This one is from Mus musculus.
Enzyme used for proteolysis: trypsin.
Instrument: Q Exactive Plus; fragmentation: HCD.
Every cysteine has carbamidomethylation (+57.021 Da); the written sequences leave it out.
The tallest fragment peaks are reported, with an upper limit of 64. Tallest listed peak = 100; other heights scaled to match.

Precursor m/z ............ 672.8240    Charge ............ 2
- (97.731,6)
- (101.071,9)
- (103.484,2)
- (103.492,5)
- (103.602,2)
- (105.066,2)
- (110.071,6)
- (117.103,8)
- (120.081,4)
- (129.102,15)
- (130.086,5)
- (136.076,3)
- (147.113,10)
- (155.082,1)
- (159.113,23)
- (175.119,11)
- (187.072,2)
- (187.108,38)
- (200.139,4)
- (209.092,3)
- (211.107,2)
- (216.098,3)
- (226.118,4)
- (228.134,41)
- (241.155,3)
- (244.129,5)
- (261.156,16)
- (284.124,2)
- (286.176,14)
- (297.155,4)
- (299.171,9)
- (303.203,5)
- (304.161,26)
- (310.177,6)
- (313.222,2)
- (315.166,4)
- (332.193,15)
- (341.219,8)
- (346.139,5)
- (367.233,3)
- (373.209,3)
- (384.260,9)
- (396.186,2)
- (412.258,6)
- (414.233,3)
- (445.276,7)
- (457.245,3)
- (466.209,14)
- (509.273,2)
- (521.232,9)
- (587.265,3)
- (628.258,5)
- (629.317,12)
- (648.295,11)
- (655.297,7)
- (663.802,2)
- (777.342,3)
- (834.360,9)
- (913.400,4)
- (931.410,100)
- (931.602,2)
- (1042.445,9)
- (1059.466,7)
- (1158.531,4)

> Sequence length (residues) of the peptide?
Its length is 13 residues.

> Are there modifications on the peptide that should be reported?
No, none.

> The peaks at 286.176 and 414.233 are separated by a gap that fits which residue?
The separation is 128.057, consistent with glutamine (Q) at residue mass 128.059.

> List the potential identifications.
1. SVVQPGEGTADER 99%

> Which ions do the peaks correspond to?
mz,ion
101.071,immonium Q
155.082,internal PG
159.113,a2
175.119,y1
187.072,internal GE
187.108,b2
200.139,internal VQ-CO
226.118,internal QP
228.134,internal VQ
284.124,internal PGE
286.176,b3
304.161,y2
414.233,b4
466.209,y9 2+
521.232,y10-H2O 2+
648.295,y6
777.342,y7
834.360,y8
913.400,y9-H2O
931.410,y9
1042.445,y10-NH3
1059.466,y10
1158.531,y11

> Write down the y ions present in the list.
y1, y2, y6, y7, y8, y9, y10 and y11.